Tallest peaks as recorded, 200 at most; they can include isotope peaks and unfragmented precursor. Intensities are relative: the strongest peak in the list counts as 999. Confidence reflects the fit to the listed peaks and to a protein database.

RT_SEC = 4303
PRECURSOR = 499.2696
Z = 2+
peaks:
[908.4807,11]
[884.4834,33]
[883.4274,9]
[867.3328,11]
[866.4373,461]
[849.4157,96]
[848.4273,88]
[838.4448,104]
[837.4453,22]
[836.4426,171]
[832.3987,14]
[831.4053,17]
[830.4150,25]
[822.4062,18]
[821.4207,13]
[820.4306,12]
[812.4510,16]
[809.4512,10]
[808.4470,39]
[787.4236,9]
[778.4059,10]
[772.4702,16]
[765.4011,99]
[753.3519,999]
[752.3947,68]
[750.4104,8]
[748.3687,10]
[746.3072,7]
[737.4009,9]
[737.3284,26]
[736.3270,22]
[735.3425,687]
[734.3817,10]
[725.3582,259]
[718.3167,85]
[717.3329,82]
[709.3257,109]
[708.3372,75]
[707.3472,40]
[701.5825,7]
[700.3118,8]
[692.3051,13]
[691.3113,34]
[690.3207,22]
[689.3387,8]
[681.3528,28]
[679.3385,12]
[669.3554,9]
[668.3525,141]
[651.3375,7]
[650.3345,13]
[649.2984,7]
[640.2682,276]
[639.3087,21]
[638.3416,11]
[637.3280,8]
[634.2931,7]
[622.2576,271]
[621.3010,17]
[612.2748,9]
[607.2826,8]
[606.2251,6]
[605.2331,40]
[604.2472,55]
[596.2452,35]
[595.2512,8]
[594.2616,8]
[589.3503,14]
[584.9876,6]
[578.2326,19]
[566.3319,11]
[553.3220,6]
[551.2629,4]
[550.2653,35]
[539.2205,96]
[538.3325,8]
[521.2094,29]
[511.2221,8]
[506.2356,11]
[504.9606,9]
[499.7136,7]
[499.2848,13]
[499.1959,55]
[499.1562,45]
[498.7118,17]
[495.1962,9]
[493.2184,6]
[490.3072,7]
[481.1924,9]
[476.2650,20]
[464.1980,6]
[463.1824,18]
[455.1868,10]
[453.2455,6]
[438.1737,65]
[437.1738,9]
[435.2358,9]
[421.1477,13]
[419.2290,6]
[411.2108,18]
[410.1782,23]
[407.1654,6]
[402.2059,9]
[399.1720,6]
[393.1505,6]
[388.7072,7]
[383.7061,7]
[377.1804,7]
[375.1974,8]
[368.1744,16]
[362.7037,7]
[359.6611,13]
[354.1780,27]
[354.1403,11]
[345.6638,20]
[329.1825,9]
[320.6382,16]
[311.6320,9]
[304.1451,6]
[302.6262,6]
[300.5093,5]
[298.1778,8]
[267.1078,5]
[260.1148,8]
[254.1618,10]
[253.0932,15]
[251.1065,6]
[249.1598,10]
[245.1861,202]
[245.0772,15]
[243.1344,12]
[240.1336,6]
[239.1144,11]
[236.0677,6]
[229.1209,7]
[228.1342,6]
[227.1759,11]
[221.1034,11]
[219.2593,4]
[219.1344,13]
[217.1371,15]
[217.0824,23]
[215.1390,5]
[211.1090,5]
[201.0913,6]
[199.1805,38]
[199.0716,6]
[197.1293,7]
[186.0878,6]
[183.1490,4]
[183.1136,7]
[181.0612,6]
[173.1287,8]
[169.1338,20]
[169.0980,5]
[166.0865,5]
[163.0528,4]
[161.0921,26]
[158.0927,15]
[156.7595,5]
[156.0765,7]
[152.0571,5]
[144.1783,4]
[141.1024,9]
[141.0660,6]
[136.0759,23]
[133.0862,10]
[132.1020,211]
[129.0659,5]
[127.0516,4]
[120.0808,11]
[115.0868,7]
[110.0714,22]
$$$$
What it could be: {"NADHTTLLL": "99%"}
Elemental formula: C43H72N12O15 | Monoisotopic mass: 996.5240 Da | Backbone bonds with an ion: 6 of 8 | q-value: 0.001 | Protein: Vacuolar protein sorting-associated protein 11 homolog (VPS11, Q9H270) | Residues: 450-458 | Taxon: Homo sapiens | Residues the ladder does not order: N1-A2, D3-H4
Annotation:
110.0714	imm. H
132.1020	y1
158.0927	a2
186.0878	b2
197.1293	internal-TL-H2O
215.1390	internal-TL
221.1034	internal-HT-H2O
227.1759	y2-H2O
239.1144	internal-HT
245.1861	y2
253.0932	internal-DH
311.6320	b6-H2O++
320.6382	b6++
354.1403	internal-DHT
368.1744	b7-H2O++
377.1804	b7++
410.1782	a4
421.1477	b4-NH3
438.1737	b4
453.2455	internal-HTTL
455.1868	internal-DHTT
511.2221	a5
521.2094	b5-H2O
539.2205	b5
612.2748	a6
622.2576	b6-H2O
640.2682	b6
725.3582	a7
735.3425	b7-H2O
736.3270	b7-NH3
753.3519	b7
812.4510	y7
838.4448	a8
848.4273	b8-H2O
849.4157	b8-NH3
866.4373	b8

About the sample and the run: Species: Homo sapiens. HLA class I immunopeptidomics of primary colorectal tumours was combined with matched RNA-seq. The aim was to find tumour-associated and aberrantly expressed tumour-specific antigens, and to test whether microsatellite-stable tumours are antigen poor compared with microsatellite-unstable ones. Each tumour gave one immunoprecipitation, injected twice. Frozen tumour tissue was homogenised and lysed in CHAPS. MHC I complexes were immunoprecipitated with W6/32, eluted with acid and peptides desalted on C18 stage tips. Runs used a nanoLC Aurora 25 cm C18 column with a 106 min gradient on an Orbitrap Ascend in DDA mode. Sample conditions: material: primary tumor tissue (rectum); clinical group: rectum adenocarcinoma; extract: HLA class I peptides (W6/32 immunoprecipitation). Note that the peptides were measured with no protease digestion. Acquisition instrument: Orbitrap Ascend.